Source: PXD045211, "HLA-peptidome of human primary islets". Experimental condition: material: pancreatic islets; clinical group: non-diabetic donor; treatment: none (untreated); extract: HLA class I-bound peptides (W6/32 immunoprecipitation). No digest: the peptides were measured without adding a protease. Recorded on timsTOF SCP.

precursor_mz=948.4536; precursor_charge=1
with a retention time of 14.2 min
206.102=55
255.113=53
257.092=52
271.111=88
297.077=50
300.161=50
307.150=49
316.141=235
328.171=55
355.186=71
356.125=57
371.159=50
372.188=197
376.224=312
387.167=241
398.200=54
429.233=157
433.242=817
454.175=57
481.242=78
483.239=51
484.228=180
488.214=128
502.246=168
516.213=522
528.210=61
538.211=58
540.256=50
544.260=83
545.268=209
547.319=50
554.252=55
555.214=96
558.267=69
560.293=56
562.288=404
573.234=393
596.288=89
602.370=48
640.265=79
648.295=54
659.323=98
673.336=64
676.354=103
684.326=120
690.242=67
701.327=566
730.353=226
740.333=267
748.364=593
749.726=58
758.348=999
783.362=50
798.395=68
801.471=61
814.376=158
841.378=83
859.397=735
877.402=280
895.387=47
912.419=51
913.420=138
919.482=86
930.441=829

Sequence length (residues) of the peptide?
9 residues long.

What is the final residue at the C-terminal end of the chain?
Alanine (A).

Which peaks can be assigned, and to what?
372.19	int EGKG
376.22	y4+
387.17	b3+
433.24	y5+
488.21	a4+
516.21	b4+
562.29	y6+
573.23	b5+
673.34	a6+
701.33	b6+
730.35	y7-H2O+
740.33	b7-H2O+
748.36	y7+
758.35	b7+
859.40	b8+
877.40	y8+
930.44	precursor-H2O+

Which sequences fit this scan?
AEWEGKGTA, secure